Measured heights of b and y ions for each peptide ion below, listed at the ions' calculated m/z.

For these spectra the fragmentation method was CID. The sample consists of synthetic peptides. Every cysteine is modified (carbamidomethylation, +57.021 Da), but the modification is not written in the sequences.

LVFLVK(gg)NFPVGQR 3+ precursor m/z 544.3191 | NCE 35
213.160 7 b_2
278.664 7 y_5++
352.198 2 y_6++
360.199 7 y_3
409.219 2 y_7++
459.267 3 y_4
473.312 8 b_4
530.288 8 y_8++
556.320 19 y_5
572.381 5 b_5
579.823 12 y_9++
636.379 6 b_10++
703.389 1 y_6
709.899 100 y_11++
759.433 2 y_12++
814.519 1 b_6
1075.630 2 b_8

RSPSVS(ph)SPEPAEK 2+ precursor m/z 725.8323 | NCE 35
244.140 9 b_2
276.155 5 y_2
341.193 3 b_3
347.193 4 y_3
428.225 8 b_4
439.692 2 b_8++
444.245 84 y_4
512.223 3 y_9++
527.294 20 b_5
552.740 38 b_10++
573.288 2 y_5
588.258 1 b_11++
604.266 4 y_11++
647.782 3 y_12++
652.780 15 b_12++
670.341 100 y_6
694.292 62 b_6
878.377 2 b_8
924.371 7 y_8
1007.419 50 b_9
1023.439 3 y_9
1104.472 2 b_10
1110.471 3 y_10
1175.509 6 b_11
1207.524 18 y_11
1294.556 2 y_12
1304.552 13 b_12

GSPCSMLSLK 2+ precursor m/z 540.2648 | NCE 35
347.229 2 y_3
468.238 100 y_8++
511.754 2 y_9++
678.385 2 y_6
733.301 2 b_7
935.469 4 y_8

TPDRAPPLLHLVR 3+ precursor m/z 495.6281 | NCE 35
175.119 6 y_1
199.108 1 b_2
235.622 1 b_4++
262.669 36 y_4++
271.140 2 b_5++
274.187 12 y_2
314.135 2 b_3
319.211 31 y_5++
368.193 26 b_7++
387.271 47 y_3
424.279 5 y_7++
424.735 26 b_8++
470.236 6 b_4
472.806 17 y_8++
481.277 100 b_9++
508.324 2 y_9++
524.330 90 y_4
541.273 14 b_5
549.806 29 b_10++
586.375 10 y_10++
606.348 9 b_11++
637.414 40 y_5
638.326 15 b_6
643.888 8 y_11++
655.883 3 b_12++
692.415 12 y_12++
750.498 14 y_6
847.551 8 y_7
848.462 32 b_8
944.604 1 y_8
961.547 25 b_9

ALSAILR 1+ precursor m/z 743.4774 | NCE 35
272.160 27 b_3
288.203 12 y_2
343.198 81 b_4
401.287 11 y_3
456.282 100 b_5
472.324 17 y_4
559.356 17 y_5
569.366 22 b_6
672.440 4 y_6

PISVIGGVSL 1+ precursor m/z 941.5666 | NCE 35
298.176 2 b_3
397.245 11 b_4
432.245 2 y_5
510.329 22 b_5
545.329 12 y_6
567.350 6 b_6
624.372 17 b_7
644.398 3 y_7
723.440 100 b_8
731.430 8 y_8
810.472 36 b_9

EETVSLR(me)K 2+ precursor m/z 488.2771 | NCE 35
147.113 3 y_1
259.092 13 b_2
308.711 6 y_5++
317.230 10 y_2
359.235 76 y_6++
360.140 7 b_3
415.224 12 b_7++
423.756 30 y_7++
430.314 14 y_3
459.209 3 b_4
517.346 100 y_4
616.414 31 y_5
717.462 54 y_6
829.441 14 b_7

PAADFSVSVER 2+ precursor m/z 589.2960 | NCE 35
169.097 5 b_2
175.119 8 y_1
240.134 15 b_3
304.162 11 y_2
355.161 47 b_4
403.230 14 y_3
412.219 3 y_7++
469.733 1 y_8++
490.262 51 y_4
502.230 29 b_5
505.251 2 y_9++
540.770 5 y_10++
676.362 88 y_6
688.330 6 b_7
775.362 6 b_8
823.431 78 y_7
874.430 12 b_9
938.458 47 y_8
1003.473 11 b_10
1009.495 100 y_9
1080.532 26 y_10

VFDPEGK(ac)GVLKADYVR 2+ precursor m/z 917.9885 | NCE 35
437.251 7 y_3
552.278 2 y_4
623.315 5 y_5
624.359 5 y_11++
737.407 100 y_13++
751.410 4 y_6
794.920 7 y_14++
815.393 3 b_7
864.494 7 y_7
868.454 2 y_15++
872.415 1 b_8
963.562 1 y_8
971.483 2 b_9
1020.584 9 y_9
1084.567 1 b_10
1190.689 1 y_10
1247.711 4 y_11
1398.726 3 b_13
1473.806 1 y_13

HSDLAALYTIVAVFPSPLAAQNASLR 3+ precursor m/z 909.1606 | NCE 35
375.235 3 y_3
446.272 1 y_4
486.743 3 b_9++
520.796 6 y_10++
524.246 1 b_5
543.285 10 b_10++
560.315 3 y_5
592.819 25 b_11++
595.283 3 b_6
612.838 22 y_12++
628.338 51 b_12++
677.872 57 b_13++
686.373 44 y_13++
688.374 4 y_6
708.367 6 b_7
735.907 6 y_14++
751.406 33 b_14++
759.411 7 y_7
771.425 4 y_15++
799.932 3 b_15++
820.960 3 y_16++
830.448 6 y_8
843.448 3 b_16++
871.431 4 b_8
877.502 2 y_17++
948.517 3 b_18++
972.479 3 b_9
984.035 5 b_19++
1019.554 3 b_20++
1040.585 11 y_10
1083.583 3 b_21++
1085.563 6 b_10
1127.617 7 y_11
1140.605 2 b_22++
1176.123 8 b_23++
1184.631 5 b_11
1219.639 3 b_24++
1224.670 100 y_12
1255.668 10 b_12
1276.181 7 b_25++
1354.737 22 b_13
1371.738 23 y_13
1470.806 3 y_14
1501.805 16 b_14
1541.844 2 y_15
1685.890 1 b_16

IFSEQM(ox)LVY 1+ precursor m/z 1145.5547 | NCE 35
541.269 2 y_4
605.293 6 b_5
669.328 3 y_5
752.328 9 b_6
865.412 26 b_7
885.402 2 y_7
964.481 100 b_8

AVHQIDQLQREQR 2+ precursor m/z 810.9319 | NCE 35
303.178 20 y_2
308.172 9 b_3
415.236 2 y_6++
432.220 5 y_3
436.230 18 b_4
479.265 7 y_7++
549.314 16 b_5
588.321 4 y_4
657.350 4 y_10++
659.847 3 b_11++
664.341 69 b_6
716.380 3 y_5
723.876 4 b_12++
725.879 9 y_11++
775.413 4 y_12++
792.400 24 b_7
905.484 6 b_8
957.522 100 y_7
1033.542 5 b_9
1072.549 4 y_8
1185.633 1 y_9
1189.644 5 b_10
1318.686 38 b_11
1446.745 11 b_12

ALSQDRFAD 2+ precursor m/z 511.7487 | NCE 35
185.128 18 b_2
205.082 12 y_2
272.160 8 b_3
336.177 2 b_6++
352.150 7 y_3
376.172 2 y_6++
400.219 5 b_4
409.711 8 b_7++
419.688 71 y_7++
445.230 81 b_8++
476.230 14 y_8++
623.278 28 y_5
671.347 13 b_6
751.337 19 y_6
818.416 25 b_7
838.369 100 y_7
889.453 19 b_8

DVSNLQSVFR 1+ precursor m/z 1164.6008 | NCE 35
508.288 2 y_4
529.262 5 b_5
636.346 2 y_5
749.430 4 y_6
863.473 2 y_7
950.505 4 y_8
1049.574 100 y_9